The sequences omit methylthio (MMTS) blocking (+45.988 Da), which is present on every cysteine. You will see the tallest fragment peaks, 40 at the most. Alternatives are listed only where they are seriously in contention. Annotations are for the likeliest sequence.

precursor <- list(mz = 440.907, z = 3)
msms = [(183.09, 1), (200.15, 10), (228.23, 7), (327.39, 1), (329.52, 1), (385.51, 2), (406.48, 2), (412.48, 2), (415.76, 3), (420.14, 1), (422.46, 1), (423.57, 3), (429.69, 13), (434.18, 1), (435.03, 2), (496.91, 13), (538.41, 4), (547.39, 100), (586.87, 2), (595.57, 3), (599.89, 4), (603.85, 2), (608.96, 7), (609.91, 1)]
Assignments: [(200.15, "a2"), (228.23, "b2"), (412.48, "b7²⁺"), (496.91, "y8²⁺"), (538.41, "y9-H2O²⁺"), (547.39, "y9²⁺")]
Potential peptides:
1. NITPWNPLTHK: high, 99%
Mods: none | Molecular formula: C61H93N17O16 | Theoretical neutral mass: 1319.6986 Da | Bonds covered: 3 of 10 | From protein: Pyruvate dehydrogenase E1 component subunit alpha (BEMITA_LOCUS6474, A0A9P0F3K3) | Measured neutral mass: 1319.699 Da

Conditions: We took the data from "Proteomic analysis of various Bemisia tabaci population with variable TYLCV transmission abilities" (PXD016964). The sample analysed here came from Bemisia tabaci. Recorded for this sample: material: whole adult insects; medium: cotton seedlings. The proteins were cleaved with trypsin. MS instrument: LTQ Orbitrap Velos. Expect fragment mass errors of up to 0.5 m/z.